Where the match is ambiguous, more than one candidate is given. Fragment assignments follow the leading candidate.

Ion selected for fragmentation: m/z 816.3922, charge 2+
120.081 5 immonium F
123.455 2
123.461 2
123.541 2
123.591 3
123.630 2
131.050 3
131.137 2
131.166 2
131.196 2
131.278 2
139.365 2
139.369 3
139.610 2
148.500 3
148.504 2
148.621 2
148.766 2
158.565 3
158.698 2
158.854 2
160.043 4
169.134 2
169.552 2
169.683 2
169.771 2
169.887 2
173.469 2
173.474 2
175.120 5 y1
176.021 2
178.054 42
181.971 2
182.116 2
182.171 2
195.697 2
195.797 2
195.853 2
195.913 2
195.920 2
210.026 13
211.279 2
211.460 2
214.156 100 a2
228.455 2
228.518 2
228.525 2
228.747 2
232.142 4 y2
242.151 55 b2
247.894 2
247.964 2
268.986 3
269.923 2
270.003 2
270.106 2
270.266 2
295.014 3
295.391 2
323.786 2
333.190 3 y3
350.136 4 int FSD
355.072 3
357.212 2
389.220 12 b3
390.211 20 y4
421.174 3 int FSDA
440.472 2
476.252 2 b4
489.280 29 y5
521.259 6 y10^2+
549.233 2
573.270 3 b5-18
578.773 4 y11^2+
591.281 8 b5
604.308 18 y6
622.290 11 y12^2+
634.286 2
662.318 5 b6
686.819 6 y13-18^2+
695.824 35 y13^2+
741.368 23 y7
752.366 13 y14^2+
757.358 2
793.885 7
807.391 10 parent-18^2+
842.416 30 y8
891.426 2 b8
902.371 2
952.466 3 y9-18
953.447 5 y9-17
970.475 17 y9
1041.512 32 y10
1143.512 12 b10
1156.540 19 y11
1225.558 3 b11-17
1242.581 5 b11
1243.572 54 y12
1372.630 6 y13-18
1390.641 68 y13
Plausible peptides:
1) (cam)-ALFSDAQTHDVGTGR, probability 85%
Mods: carbamidomethylation on the N-terminus; Molecular formula: C68H106N22O25; Theoretical neutral mass: 1630.7699 Da; Error: -0.1 ppm; Bonds covered: 14 of 14; Measured neutral mass: 1630.770 Da; Order taken from the database: none

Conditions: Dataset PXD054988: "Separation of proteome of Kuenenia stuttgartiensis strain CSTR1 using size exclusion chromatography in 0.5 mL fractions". Sample species: Candidatus Kuenenia stuttgartensis. The sample: run type: fraction series; strain: CSTR1; material: cell extract; extract: size exclusion fraction F18 (0.5 mL); fraction: F18. The peptides result from digestion with trypsin. Fragmentation by HCD; spectra measured on Orbitrap Fusion.